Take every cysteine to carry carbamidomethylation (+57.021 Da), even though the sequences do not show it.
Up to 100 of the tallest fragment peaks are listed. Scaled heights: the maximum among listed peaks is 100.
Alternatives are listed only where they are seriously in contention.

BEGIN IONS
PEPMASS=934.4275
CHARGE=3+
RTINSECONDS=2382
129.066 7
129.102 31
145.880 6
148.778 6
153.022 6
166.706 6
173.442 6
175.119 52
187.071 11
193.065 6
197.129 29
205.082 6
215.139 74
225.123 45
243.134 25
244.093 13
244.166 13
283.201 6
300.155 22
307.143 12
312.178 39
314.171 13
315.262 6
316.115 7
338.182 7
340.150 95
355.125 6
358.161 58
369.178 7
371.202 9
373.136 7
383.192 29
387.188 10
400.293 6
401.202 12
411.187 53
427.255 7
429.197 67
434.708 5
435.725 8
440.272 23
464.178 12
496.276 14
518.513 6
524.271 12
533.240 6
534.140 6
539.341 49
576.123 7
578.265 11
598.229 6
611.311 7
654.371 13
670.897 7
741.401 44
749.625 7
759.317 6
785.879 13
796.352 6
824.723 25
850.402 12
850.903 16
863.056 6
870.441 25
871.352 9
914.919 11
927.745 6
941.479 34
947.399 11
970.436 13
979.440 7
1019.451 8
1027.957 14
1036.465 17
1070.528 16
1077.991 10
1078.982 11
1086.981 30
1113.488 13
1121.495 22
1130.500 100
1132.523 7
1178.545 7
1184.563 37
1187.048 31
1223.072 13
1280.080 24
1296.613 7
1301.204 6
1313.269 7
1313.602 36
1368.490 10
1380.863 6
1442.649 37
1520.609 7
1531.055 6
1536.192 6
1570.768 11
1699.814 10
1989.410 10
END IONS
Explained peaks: 1130.500 y19++, 340.150 b3-H2O, 215.139 a2, 429.197 b4, 358.161 b3, 411.187 b4-H2O, 175.119 y1, 539.341 y4, 225.123 b2-H2O, 741.401 y6, 312.178 y2, 1184.563 y10, 1442.649 y12, 1313.602 y11, 941.479 y8, 1187.048 y20++, 1086.981 y18++, 870.441 y7, 243.134 b2, 1280.080 y22++, 440.272 y3, 1121.495 y19-H2O++, 300.155 int. LDA, 1036.465 y17++, 850.903 y14++ isotope, 1070.528 y9, 1027.957 y17-NH3++, 785.879 y13++, 654.371 y5, 970.436 y16-H2O++, 244.093 int. NE, 850.402 y14++, 401.202 a4, 524.271 b5-H2O, 914.919 y15++, 187.071 int. DA, 387.188 int. EEK, 1077.991 y18-H2O++, 371.202 y6++, 435.725 y7++, 1178.545 y20-NH3++, 373.136 int. NEE, 979.440 y16++, 611.311 b6-H2O, 369.178 int. EEK-H2O, 355.125 int. NEE-H2O
Best hit: ELDAISTNEEEKEENEAESDVKHR - confident, 99%
Bond coverage: 22 of 23 | From protein: DNA primase small subunit (PRIM1, P49642) | Organism: Homo sapiens | Neutral mass: 2800.261 Da

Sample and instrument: Organism: Homo sapiens. Sample details: clinical group: histologically normal; time: fetal; material: ovary; extract: basic reversed-phase peptide fractionation; method: basic reversed-phase fractionation, LTQ Orbitrap Elite; fraction: 06. Proteins were cut into peptides with trypsin. Peptide fragmentation: HCD.